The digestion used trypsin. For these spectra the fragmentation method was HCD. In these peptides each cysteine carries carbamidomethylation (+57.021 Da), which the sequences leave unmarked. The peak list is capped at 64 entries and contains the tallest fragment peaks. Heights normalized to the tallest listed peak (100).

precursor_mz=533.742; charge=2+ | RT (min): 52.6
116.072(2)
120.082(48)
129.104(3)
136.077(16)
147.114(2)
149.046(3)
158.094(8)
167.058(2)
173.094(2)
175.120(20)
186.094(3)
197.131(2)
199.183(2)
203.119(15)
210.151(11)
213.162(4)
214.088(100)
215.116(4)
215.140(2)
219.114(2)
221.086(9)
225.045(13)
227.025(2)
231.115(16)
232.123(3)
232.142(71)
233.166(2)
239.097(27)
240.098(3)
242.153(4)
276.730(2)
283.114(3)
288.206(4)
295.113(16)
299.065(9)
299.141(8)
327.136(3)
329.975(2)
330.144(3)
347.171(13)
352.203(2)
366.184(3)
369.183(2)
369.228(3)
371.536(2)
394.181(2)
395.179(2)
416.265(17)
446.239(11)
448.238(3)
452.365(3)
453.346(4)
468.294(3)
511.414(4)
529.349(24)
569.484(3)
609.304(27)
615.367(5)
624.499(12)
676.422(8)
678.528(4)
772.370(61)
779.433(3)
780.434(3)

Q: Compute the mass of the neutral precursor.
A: Mass (neutral) 1065.469 Da, computed as (m/z − 1.00728) × 2.

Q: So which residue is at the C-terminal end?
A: R = arginine.

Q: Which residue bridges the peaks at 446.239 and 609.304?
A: Subtraction gives 163.065, which matches the residue mass of tyrosine (Y) (163.063).

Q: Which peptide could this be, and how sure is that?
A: FM(+15.99)YYVDGR [0.99]

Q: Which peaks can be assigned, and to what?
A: 175.12 (y(1)); 232.14 (y(2)); 347.17 (y(3)); 446.24 (y(4)); 609.30 (y(5)); 772.37 (y(6)); 295.11 (b(2)); 158.09 (y(1)-NH3); 215.12 (y(2)-NH3); 330.14 (y(3)-NH3); 231.12 (b(2)-CH4SO); 394.18 (b(3)-CH4SO); 299.14 (int. YY-CO); 327.14 (int. YY); 120.08 (immonium F); 136.08 (immonium Y)

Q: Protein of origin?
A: Toll/interleukin-1 receptor domain-containing adapter protein (TIRAP, P58753), residues 193 to 200.

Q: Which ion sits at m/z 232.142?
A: Assignment for m/z 232.142: y(2), i.e. the last 2 residues (GR), charge 1+.

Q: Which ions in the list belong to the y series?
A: y1, y2, y3, y4, y5 and y6.

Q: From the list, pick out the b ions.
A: b2.